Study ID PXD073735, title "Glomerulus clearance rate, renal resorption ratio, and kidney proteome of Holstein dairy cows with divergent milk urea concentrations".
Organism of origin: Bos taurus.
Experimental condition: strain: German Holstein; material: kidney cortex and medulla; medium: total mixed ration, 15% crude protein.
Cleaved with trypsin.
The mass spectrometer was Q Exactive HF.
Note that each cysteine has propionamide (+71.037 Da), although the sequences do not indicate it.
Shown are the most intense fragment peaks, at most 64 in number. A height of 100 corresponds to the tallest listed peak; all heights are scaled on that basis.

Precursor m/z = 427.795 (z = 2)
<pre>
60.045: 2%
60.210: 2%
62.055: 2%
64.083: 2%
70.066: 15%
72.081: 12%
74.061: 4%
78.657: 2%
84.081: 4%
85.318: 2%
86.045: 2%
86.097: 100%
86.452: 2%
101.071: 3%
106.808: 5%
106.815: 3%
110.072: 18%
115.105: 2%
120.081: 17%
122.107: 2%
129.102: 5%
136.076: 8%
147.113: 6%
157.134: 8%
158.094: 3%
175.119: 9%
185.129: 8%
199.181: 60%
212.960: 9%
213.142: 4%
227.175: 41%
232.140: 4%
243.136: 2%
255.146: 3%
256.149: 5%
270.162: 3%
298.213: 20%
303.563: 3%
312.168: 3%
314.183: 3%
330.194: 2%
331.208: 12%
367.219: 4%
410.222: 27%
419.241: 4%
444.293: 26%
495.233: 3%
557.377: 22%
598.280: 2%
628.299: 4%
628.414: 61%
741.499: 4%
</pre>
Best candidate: LLAIIVGR (prob. 0.99)
Chemical formula: C40H75N11O9
Monoisotopic mass: 853.5749 Da
Matched intensity: 68%
Protein: Metalloendopeptidase OMA1, mitochondrial (OMA1, Q3SZN3)
Residues: 160-167
Taxon: Bos taurus
Assignments: immonium V (72.08) | immonium L/I (86.10) | int. LA-CO (157.13) | y1-NH3 (158.09) | y1 (175.12) | int. LA (185.13) | a2 (199.18) | b2 (227.18) | y2 (232.14) | b3 (298.21) | y3-NH3 (314.18) | y3 (331.21) | y4 (444.29) | y5 (557.38) | y6 (628.41) | y7 (741.50)